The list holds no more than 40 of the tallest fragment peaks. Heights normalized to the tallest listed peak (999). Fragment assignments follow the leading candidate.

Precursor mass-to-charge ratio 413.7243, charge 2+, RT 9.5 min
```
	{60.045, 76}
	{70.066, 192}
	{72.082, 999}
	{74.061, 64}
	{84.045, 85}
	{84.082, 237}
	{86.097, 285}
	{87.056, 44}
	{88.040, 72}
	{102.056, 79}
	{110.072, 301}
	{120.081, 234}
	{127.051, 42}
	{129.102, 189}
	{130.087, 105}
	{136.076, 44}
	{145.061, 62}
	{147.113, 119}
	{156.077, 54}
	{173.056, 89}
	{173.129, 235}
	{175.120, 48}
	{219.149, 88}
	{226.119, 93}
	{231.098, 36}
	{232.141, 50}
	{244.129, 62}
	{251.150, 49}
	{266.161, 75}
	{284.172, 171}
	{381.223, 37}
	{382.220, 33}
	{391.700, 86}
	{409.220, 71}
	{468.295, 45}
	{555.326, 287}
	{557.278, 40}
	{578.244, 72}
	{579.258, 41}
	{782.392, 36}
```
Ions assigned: 60.045 imm(S), 72.082 imm(V), 84.082 imm(K-NH3), 86.097 imm(L/I), 88.040 a1, 110.072 imm(H), 129.102 y1-H2O, 130.087 y1-NH3, 145.061 a2, 147.113 y1, 173.056 b2, 244.129 a3, 251.150 int. IH, 266.161 y2-H2O, 284.172 y2, 409.220 int. SAIH, 468.295 y4, 555.326 y5
Best candidate: DGVSAIHK
Estimated probability: 0.99
Theoretical neutral mass: 825.4345 Da
Precursor error: -0.5 ppm
Intensity explained: 66%
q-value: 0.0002

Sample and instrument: Cleavage enzyme: trypsin. The fragments were produced by HCD.